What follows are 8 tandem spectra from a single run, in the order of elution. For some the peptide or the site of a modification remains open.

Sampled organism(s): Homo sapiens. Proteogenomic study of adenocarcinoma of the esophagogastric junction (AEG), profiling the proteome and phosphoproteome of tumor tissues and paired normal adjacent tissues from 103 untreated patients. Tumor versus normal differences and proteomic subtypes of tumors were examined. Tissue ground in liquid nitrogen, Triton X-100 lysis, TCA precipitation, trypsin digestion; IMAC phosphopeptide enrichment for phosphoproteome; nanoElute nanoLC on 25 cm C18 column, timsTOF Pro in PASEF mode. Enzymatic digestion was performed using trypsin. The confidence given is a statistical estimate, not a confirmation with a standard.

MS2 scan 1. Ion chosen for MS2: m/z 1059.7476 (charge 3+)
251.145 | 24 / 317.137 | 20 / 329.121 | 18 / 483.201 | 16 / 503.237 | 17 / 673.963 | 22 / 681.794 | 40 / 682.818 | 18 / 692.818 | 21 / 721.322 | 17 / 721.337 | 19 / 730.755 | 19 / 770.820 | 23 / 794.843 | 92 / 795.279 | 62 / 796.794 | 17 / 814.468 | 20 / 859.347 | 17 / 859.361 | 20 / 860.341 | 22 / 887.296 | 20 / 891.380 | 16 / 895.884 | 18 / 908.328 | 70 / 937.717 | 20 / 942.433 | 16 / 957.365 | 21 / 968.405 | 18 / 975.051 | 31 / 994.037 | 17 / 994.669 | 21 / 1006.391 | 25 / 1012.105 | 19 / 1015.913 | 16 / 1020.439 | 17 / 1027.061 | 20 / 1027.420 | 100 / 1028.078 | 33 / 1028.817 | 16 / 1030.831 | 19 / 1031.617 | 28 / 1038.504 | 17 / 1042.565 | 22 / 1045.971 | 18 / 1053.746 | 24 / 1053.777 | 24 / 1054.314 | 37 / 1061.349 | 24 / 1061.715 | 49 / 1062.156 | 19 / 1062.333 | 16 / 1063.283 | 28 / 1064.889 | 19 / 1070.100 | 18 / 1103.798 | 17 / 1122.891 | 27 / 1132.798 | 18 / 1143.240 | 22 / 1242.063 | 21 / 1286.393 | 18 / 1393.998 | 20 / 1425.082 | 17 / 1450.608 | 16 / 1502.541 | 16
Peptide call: C(cam)PAPGDTQHS(ph)EEAEPEPSQEAESGSWER, probability 40%; else C(cam)PAPGDT(ph)QHSEEAEPEPSQEAESGSWER, probability 15%
Too few site-determining ions to place the modification firmly.
Fragment ions (first sequence):
721.322 y6+
681.794 y12++
794.843 y14++
859.361 y15++
1425.082 y25++
329.121 b3+
483.201 b5+
730.755 b13++
795.279 b14++
908.328 b16++
859.347 b16-H3PO4++
1053.746 prec-H2O+++

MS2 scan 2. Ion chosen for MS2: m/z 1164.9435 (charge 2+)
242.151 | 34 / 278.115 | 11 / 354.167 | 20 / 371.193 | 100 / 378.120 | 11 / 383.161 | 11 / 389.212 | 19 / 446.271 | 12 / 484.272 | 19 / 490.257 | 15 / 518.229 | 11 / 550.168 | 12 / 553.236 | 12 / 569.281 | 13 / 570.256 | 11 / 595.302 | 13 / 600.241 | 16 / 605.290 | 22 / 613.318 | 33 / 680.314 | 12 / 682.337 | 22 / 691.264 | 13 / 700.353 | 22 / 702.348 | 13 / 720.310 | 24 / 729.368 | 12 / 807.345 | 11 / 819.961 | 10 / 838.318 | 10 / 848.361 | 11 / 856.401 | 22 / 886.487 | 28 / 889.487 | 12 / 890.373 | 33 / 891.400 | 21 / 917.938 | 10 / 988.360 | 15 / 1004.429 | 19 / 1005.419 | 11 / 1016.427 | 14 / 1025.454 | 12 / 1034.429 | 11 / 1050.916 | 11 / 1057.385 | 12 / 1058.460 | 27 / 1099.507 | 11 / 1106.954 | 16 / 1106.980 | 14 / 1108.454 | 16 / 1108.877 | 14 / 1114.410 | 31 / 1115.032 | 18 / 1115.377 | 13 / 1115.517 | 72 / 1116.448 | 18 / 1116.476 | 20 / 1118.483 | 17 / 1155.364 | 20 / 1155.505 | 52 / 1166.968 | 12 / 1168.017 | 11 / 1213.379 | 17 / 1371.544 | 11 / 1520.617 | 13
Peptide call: LQELESC(cam)SGLGS(ph)T(ph)SDDTDVR, probability 65%; else LQELESC(cam)SGLGS(ph)TS(ph)DDTDVR, probability 20%; else LQELESC(cam)S(ph)GLGST(ph)SDDTDVR, probability 10%
Too few site-determining ions to place the modification firmly.
Fragment ions (first sequence):
389.212 y3+
490.257 y4+
605.290 y5+
720.310 y6+
807.345 y7+
988.360 y8+
1155.364 y9+
242.151 b2+
371.193 b3+
484.272 b4+
613.318 b5+
700.353 b6+
1004.429 b9+
890.373 y8-H3PO4+
1057.385 y9-H3PO4+
1114.410 y10-H3PO4+
1371.544 y13-H3PO4+
354.167 b3-NH3+
595.302 b5-H2O+
682.337 b6-H2O+
1099.507 b10-H2O+

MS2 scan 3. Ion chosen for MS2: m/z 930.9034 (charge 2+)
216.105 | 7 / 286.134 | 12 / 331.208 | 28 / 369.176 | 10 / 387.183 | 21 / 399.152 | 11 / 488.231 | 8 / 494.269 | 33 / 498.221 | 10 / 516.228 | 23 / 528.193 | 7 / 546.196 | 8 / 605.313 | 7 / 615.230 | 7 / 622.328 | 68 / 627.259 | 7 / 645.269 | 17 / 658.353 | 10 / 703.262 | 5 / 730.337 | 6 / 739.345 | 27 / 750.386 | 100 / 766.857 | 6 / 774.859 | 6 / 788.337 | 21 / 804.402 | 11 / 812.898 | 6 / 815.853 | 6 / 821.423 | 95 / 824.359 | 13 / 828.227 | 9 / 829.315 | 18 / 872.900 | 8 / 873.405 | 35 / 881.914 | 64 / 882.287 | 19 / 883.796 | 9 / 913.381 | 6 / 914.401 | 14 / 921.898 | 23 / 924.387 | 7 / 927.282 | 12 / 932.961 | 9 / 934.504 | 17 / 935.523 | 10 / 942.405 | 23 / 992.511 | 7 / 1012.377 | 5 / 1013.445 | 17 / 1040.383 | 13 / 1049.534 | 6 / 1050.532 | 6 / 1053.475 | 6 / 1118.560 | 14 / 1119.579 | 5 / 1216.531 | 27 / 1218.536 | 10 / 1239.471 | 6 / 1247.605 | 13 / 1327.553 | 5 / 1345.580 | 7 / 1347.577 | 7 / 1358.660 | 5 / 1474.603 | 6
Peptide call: VDATEES(ph)DLAQQYGVR, probability 99%
PTMs: phosphorylation on S7 | Mass error: -0.9 ppm | Intensity explained: 74% | Bond coverage: 11 of 15
Fragment ions:
331.208 y3+
494.269 y4+
622.328 y5+
750.386 y6+
821.423 y7+
934.504 y8+
1049.534 y9+
1216.531 y10+
1345.580 y11+
1474.603 y12+
788.337 y13++
286.134 b3+
387.183 b4+
516.228 b5+
645.269 b6+
1040.383 b9+
1239.471 b11+
804.402 y7-NH3+
1118.560 y10-H3PO4+
1247.605 y11-H3PO4+
1327.553 y11-H2O+
739.345 y13-H3PO4++
774.859 y14-H3PO4++
369.176 b4-H2O+
498.221 b5-H2O+
627.259 b6-H2O+
829.315 b8-H3PO4+
942.405 b9-H3PO4+
1013.445 b10-H3PO4+
488.231 a5+
1012.377 a9+
881.914 prec-H3PO4++
921.898 prec-H2O++
1050.532 y9+ isotope

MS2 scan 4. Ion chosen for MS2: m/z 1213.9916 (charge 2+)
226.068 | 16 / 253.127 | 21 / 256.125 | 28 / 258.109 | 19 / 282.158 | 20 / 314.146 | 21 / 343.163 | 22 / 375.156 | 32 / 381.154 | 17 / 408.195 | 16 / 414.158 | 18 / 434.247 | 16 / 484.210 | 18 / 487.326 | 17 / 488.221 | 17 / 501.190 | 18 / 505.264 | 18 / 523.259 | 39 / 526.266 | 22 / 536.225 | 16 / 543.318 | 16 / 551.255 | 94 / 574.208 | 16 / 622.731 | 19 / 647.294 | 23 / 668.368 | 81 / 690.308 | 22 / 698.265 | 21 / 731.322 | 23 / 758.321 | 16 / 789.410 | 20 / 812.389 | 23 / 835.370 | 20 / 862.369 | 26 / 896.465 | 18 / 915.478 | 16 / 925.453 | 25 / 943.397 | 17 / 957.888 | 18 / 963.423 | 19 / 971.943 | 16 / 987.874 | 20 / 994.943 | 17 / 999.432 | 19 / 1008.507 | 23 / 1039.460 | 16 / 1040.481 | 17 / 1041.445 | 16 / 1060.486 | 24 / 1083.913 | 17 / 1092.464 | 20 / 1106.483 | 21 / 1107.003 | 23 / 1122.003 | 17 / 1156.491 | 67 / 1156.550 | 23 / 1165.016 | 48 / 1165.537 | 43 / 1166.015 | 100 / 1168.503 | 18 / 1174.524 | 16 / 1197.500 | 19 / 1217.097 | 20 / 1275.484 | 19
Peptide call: HQDGLPYIDDS(ph)PSSS(ph)PHLSSK, probability 70%; else HQDGLPYIDDS(ph)PS(ph)SSPHLSSK, probability 5%; else HQDGLPYIDDS(ph)PSS(ph)SPHLSSK, probability 5%
Too few site-determining ions to place the modification firmly.
Fragment ions (first sequence):
668.368 y6+
835.370 y7+
1106.483 y10+
381.154 b3+
551.255 b5+
1008.507 y10-H3PO4+
523.259 a5+
1165.016 prec-H3PO4++

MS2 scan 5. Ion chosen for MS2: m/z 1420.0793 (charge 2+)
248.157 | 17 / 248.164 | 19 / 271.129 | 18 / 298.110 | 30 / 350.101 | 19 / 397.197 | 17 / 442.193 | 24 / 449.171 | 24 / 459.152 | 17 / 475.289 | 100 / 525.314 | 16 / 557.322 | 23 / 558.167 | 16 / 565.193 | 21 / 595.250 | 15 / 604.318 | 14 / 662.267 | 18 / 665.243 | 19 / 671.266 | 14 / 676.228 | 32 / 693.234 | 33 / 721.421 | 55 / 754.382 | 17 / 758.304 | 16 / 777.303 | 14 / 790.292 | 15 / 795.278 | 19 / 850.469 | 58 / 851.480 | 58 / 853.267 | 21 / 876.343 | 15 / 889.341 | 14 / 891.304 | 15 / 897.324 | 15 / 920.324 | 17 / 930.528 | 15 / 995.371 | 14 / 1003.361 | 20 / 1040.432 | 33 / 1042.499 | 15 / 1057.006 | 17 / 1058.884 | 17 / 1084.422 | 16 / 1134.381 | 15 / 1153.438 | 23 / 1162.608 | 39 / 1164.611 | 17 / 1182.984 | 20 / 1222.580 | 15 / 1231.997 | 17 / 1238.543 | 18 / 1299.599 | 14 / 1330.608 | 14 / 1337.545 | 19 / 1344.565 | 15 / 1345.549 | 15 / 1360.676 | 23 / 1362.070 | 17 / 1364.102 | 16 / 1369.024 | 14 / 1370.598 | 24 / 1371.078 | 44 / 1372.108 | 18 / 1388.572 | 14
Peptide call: DVM(ox)SDETNNEETES(ph)PSQEFVNITK, probability 85%
PTMs: oxidation on M3 and phosphorylation on S14 | Mass error: +0.5 ppm | Intensity explained: 36% | Bond coverage: 7 of 23
Fragment ions:
248.164 y2+
475.289 y4+
721.421 y6+
850.469 y7+
1162.608 y10+
449.171 b4+
693.234 b6+
557.322 y5-NH3+
1360.676 y12-H3PO4+
891.304 b8-NH3+
1134.381 b10-NH3+
665.243 a6+
1371.078 prec-H3PO4++
350.101 internal M(ox)SD
442.193 internal PSQE

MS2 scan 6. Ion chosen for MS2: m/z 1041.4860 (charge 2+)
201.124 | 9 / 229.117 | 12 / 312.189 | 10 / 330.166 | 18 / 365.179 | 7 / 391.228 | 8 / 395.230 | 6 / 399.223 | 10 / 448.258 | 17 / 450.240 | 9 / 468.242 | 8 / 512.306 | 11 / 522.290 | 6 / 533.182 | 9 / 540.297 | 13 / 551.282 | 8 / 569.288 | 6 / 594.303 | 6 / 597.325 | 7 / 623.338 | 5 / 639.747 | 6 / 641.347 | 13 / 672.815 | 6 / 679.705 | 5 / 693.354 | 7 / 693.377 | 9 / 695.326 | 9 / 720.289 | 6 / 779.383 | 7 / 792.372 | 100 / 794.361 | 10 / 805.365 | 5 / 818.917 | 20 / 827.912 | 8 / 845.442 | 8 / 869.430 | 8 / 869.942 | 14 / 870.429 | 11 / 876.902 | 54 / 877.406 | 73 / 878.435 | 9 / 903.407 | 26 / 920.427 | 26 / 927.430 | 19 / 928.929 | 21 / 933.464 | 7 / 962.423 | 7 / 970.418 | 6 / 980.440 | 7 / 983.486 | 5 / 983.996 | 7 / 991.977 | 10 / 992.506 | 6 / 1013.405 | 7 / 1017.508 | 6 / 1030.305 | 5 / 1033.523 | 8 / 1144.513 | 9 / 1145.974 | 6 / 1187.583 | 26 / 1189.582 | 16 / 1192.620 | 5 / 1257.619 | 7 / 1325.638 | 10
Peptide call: EVTPLTSS(ph)PGIQPSC(cam)GMIK, probability 70%; else EVTPLTS(ph)SPGIQPSC(cam)GMIK, probability 25%
Too few site-determining ions to place the modification firmly.
Fragment ions (first sequence):
448.258 y4+
695.326 y6+
792.372 y7+
920.427 y8+
1033.523 y9+
1187.583 y11+
594.303 y11++
876.902 y16++
927.430 y17++
229.117 b2+
330.166 b3+
540.297 b5+
641.347 b6+
903.407 y8-NH3+
779.383 y15-H3PO4++
827.912 y16-H3PO4++
878.435 y17-H3PO4++
522.290 b5-H2O+
623.338 b6-H2O+
1144.513 b11-H2O+
1192.620 b12-H3PO4+
201.124 a2+
512.306 a5+
992.506 prec-H3PO4++
312.189 internal TPL
399.223 internal PLTS
533.182 internal PSC(cam)GM
877.406 y16++ isotope

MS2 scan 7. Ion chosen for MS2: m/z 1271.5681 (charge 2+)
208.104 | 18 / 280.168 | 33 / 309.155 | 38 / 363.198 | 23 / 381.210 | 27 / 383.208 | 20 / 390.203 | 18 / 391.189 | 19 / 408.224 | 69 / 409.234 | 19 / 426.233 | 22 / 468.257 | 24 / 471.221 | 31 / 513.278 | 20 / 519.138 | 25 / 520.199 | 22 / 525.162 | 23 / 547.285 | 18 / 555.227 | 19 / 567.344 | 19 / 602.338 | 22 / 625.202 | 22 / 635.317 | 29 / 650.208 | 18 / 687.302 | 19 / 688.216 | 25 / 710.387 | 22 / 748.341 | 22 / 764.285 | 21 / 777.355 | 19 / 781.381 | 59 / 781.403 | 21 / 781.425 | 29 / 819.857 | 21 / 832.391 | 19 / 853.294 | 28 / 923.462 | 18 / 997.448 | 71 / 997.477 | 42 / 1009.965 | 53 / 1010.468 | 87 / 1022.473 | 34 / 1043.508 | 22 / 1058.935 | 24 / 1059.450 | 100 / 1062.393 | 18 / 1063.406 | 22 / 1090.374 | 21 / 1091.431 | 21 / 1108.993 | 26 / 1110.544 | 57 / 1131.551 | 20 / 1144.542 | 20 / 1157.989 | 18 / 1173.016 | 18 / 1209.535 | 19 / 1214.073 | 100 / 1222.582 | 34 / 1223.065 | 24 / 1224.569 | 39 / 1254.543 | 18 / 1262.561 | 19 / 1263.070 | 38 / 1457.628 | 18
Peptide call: QPTVPAS(ph)GEELENITDFSSSPTR, probability 90%
PTMs: phosphorylation on S7 | Mass error: -2.2 ppm | Intensity explained: 32% | Bond coverage: 6 of 22
Fragment ions:
547.285 y5+
781.381 y7+
997.448 y9+
1110.544 y10+
1224.569 y11+
426.233 b4+
1009.965 y19-H3PO4++
309.155 b3-H2O+
408.224 b4-H2O+
1222.582 prec-H3PO4++
1262.561 prec-H2O++
1263.070 prec-NH3++
1010.468 y19-H3PO4++ isotope

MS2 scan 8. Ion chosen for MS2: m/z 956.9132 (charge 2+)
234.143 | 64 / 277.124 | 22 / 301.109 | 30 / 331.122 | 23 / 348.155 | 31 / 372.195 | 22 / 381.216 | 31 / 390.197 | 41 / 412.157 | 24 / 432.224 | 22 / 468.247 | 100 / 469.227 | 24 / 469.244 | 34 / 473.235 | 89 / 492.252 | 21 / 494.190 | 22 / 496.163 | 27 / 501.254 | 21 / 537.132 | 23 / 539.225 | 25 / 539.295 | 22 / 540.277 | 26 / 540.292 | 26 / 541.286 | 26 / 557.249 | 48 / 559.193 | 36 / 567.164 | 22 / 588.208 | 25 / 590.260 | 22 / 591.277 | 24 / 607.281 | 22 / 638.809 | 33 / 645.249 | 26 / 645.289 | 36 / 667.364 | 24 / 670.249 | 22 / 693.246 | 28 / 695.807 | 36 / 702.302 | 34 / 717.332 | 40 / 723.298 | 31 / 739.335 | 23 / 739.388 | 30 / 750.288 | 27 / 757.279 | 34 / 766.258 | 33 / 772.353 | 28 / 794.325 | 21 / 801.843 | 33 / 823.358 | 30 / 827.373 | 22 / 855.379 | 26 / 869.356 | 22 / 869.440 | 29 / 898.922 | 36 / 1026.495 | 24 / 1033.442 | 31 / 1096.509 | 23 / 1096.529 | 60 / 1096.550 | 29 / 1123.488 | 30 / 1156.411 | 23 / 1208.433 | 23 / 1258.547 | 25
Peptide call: (ac)-SFLT(ph)NDASSESIASFSK, probability 30%; else (ac)-SFLTNDAS(ph)SESIASFSK, probability 30%; else (ac)-SFLTNDASS(ph)ESIASFSK, probability 20%; else (ac)-S(ph)FLTNDASSESIASFSK, probability 5%
Too few site-determining ions to place the modification firmly.
Fragment ions (first sequence):
234.143 y2+
381.216 y3+
468.247 y4+
739.388 y7+
390.197 b3+
469.227 y9-H2O++
1096.509 y11-NH3+
372.195 b3-H2O+
473.235 b4-H3PO4+
702.302 b6-H3PO4+
1156.411 b10-H2O+